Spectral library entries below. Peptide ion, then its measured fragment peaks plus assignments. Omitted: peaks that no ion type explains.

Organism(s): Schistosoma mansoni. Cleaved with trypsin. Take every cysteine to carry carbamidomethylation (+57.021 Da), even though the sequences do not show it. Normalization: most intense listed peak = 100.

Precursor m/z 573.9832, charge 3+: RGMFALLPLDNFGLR
  120.080 = 9% Imm-F
  158.092 = 4% y1-NH3
  175.119 = 10% y1
  183.150 = 17% int(LP-CO)
  211.144 = 2% int(LP)
  288.202 = 1% y2
  326.171 = 4% int(PLD)
  328.197 = 1% y3-NH3
  345.225 = 2% y3
  432.223 = 1% int(NFGL)
  434.165 = 1% int(DNFG)
  492.239 = 2% b4
  492.294 = 3% y4
  535.281 = 9% a5
  546.250 = 2% b5-NH3
  563.277 = 43% b5
  606.336 = 27% y5
  648.366 = 54% a6
  676.361 = 69% b6
  704.338 = 2% y6-NH3
  721.362 = 39% y6
  761.449 = 42% a7
  789.445 = 32% b7
  834.449 = 25% y7
  914.482 = 4% y8-NH3
  931.500 = 100% y8
Estimated probability: 99%

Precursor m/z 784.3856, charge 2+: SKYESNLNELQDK
  129.102 = 100% y1-H2O
  130.086 = 7% y1-NH3
  136.076 = 8% Imm-Y
  147.113 = 9% y1
  198.124 = 7% b2-H2O
  199.108 = 4% b2-NH3
  216.134 = 27% b2
  242.150 = 3% int(LQ)
  244.093 = 6% int(NE)
  262.140 = 12% y2
  265.118 = 4% int(YE-CO)
  293.114 = 4% int(YE)
  351.205 = 1% a3
  357.177 = 6% int(LNE)
  361.187 = 11% b3-H2O
  372.189 = 7% y3-H2O
  373.172 = 9% y3-NH3
  379.197 = 15% b3
  390.198 = 8% y3
  503.282 = 17% y4
  508.241 = 3% b4
  595.273 = 2% b5
  614.315 = 4% y5-H2O
  632.325 = 6% y5
  729.342 = 2% y6-NH3
  746.368 = 18% y6
  822.396 = 2% b7
  859.448 = 11% y7
  973.497 = 11% y8
  1060.527 = 42% y9
  1171.549 = 2% y10-H2O
  1178.560 = 3% b10
  1189.570 = 23% y10
  1335.614 = 6% y11-NH3
  1352.634 = 57% y11
Estimated probability: 99%

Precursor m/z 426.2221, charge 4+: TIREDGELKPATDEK
  129.102 = 100% y1-H2O
  130.086 = 9% y1-NH3
  147.113 = 14% y1
  187.144 = 39% a2
  215.139 = 3% b2
  252.135 = 2% int(PAT-H2O)
  258.145 = 26% y2-H2O
  270.145 = 4% int(PAT)
  276.155 = 17% y2
  288.118 = 2% int(ATD)
  371.240 = 3% b3
  385.172 = 24% int(PATD)
  391.184 = 6% y3
  399.234 = 2% int(IRE)
  401.179 = 9% int(RED)
  474.221 = 2% y4-H2O
  492.230 = 8% y4
  513.268 = 3% b9-NH3²⁺
  514.216 = 7% int(PATDE)
  514.263 = 10% int(IRED)
  563.268 = 12% y5
  615.311 = 4% b5
  642.310 = 9% y6-H2O
  654.324 = 4% b6-H2O
  660.320 = 66% y6
  672.330 = 24% b6
  773.380 = 2% a7
  783.360 = 2% b7-H2O
  788.418 = 3% y7
  801.373 = 11% b7
Estimated probability: 99%

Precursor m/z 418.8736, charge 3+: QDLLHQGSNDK
  87.056 = 4% Imm-N
  88.040 = 8% Imm-D
  101.071 = 19% a1
  110.072 = 100% Imm-H
  129.102 = 50% y1-H2O
  130.087 = 22% y1-NH3
  147.113 = 21% y1
  201.123 = 10% int(DL-CO)
  223.156 = 7% int(LH-CO)
  226.082 = 9% b2-H2O
  227.066 = 5% b2-NH3
  229.118 = 3% int(DL)
  251.150 = 21% int(LH)
  262.140 = 11% y2
  266.125 = 11% int(HQ)
  339.166 = 19% b3-H2O
  364.235 = 3% int(LLH)
  379.210 = 6% int(LHQ)
  452.250 = 21% b4-H2O
  463.215 = 6% y4
  520.237 = 39% y5
  589.311 = 9% b5-H2O
  630.286 = 10% y6-H2O
  631.267 = 43% y6-NH3
  648.295 = 30% y6
  785.357 = 36% y7
Estimated probability: 99%

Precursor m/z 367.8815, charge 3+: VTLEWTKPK
  84.045 = 7% Imm-E-H2O
  84.081 = 18% Imm-K-NH3
  86.097 = 100% Imm-L/I
  102.055 = 6% Imm-E
  130.086 = 5% y1-NH3
  147.113 = 10% y1
  159.092 = 11% Imm-W
  173.128 = 13% a2
  187.144 = 79% int(TL-CO)
  197.129 = 15% int(TL-H2O)
  201.123 = 5% b2
  212.139 = 3% int(TK-H2O)
  215.139 = 32% int(TL)
  225.123 = 1% int(LE-H2O)
  226.155 = 8% y2-H2O
  230.150 = 16% int(TK)
  243.134 = 5% int(LE)
  244.165 = 26% y2
  270.124 = 2% int(WT-H2O)
  288.135 = 6% int(WT)
  298.118 = 1% int(EW-H2O)
  316.128 = 2% int(EW)
  372.260 = 9% y3
  385.714 = 2% y6-H2O²⁺
  399.167 = 3% int(EWT-H2O)
  416.230 = 1% int(WTK)
  417.178 = 2% int(EWT)
  473.308 = 16% y4
  659.387 = 37% y5
  770.417 = 5% y6-H2O
  788.431 = 42% y6
Estimated probability: 99%